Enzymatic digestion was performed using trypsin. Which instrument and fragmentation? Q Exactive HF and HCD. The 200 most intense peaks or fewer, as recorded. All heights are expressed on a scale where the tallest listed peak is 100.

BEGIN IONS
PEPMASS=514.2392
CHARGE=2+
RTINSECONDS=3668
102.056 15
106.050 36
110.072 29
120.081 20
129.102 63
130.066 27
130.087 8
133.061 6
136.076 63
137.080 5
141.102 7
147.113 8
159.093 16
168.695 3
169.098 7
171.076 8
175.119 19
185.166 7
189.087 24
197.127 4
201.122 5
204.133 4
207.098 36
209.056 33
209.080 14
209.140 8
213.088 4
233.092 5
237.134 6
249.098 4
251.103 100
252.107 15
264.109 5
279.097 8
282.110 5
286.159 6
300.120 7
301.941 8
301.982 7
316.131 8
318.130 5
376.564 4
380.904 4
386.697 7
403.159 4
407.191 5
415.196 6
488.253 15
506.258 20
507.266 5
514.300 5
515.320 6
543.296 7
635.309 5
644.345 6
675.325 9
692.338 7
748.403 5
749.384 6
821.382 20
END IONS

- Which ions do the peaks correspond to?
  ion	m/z
y1	106.050
y2	207.098
y6	749.384
b2	279.097
b3	407.191
b4	506.258
b5	692.338
b6	821.382
y2-H2O	189.087
y3-H2O	318.130
b4-H2O	488.253
a2	251.103
internal WE	316.131
internal VWE	415.196
internal KVWE	543.296
imm(E)	102.056
imm(Y)	136.076
imm(W)	159.093
imm(Y) isotope	137.080
a2 isotope	252.107
b4 isotope	507.266

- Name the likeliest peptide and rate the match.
  DYKVWETS
Estimated confidence: 99%

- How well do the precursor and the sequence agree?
  Calculation gives m/z 514.2402, hence an error of -1.9 ppm.